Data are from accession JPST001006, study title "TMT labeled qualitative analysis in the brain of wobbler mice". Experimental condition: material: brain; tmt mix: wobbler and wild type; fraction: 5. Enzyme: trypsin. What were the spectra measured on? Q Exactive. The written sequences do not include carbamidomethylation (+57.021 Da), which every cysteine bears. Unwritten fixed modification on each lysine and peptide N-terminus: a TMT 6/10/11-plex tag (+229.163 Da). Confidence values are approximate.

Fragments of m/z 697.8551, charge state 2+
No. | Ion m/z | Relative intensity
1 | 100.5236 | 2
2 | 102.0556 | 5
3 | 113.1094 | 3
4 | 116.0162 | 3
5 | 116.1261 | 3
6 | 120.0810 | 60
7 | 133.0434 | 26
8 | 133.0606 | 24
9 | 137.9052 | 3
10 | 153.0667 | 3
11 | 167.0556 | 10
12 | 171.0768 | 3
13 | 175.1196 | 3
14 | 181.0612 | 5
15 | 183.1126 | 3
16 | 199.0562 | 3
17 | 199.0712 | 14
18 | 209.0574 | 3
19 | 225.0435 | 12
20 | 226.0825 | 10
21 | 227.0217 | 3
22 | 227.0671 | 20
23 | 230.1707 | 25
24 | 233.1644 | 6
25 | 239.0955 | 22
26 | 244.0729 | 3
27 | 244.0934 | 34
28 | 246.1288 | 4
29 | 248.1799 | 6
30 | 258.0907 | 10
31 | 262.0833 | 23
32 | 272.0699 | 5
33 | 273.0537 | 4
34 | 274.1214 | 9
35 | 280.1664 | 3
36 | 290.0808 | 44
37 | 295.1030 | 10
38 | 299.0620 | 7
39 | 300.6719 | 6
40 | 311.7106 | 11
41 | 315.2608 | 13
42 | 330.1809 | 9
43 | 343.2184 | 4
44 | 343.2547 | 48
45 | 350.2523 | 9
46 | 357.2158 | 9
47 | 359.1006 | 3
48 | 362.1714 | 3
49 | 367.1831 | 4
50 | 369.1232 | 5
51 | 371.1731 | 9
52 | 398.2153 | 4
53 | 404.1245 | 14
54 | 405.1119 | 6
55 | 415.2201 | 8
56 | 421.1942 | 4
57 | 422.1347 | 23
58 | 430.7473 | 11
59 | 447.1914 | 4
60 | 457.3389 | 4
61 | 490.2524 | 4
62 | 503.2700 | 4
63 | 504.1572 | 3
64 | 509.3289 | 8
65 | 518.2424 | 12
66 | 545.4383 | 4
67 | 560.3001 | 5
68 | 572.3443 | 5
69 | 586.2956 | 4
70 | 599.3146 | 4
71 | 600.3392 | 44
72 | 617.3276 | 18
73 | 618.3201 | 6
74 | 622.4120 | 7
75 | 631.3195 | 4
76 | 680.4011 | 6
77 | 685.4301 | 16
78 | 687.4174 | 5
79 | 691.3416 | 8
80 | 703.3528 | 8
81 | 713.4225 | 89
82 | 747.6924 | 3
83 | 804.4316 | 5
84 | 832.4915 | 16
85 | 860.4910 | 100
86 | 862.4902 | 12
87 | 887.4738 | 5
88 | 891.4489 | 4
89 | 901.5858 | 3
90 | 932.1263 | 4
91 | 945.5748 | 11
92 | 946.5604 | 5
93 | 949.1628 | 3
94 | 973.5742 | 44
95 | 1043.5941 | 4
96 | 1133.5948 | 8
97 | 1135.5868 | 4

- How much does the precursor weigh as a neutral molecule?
  1393.696 Da, found by subtracting 1.00728 from the m/z and multiplying the difference by 2.

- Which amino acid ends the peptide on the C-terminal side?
  Asparagine, i.e. N.

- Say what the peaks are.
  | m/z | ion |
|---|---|
| 860.4910 | b5 |
| 713.4225 | b4 |
| 120.0810 | Imm-F |
| 343.2547 | b1 |
| 290.0808 | internal CE |
| 973.5742 | b6 |
| 600.3392 | b3 |
| 244.0934 | y2-H2O |
| 133.0434 | Imm-C(cam) |
| 230.1707 | tag ion |
| 133.0606 | y1 |
| 422.1347 | y3 |
| 832.4915 | a5 |
| 685.4301 | a4 |
| 404.1245 | y3-H2O |
| 315.2608 | a1 |
| 518.2424 | internal PCIF |
| 945.5748 | a6 |
| 258.0907 | internal PC |
| 371.1731 | internal PCI |
| 274.1214 | internal CI |
| 405.1119 | y3-NH3 |
| 102.0556 | Imm-E |
| 572.3443 | a3 |
| 272.0699 | internal CE-H2O |
| 246.1288 | internal CI-CO |
| 421.1942 | internal CIF |

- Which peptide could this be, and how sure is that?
  LPCIFICEN
Estimated probability: 99%
Close rivals: nothing close

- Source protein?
  Pyruvate dehydrogenase E1 component subunit alpha, somatic form, mitochondrial (Pdha1, P35486), residues 216 to 224.

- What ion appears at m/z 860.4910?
  For m/z 860.4910, the assignment is b5: the first 5 residues (LPCIF), charge 1+.

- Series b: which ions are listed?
  b1, b3, b4, b5 and b6.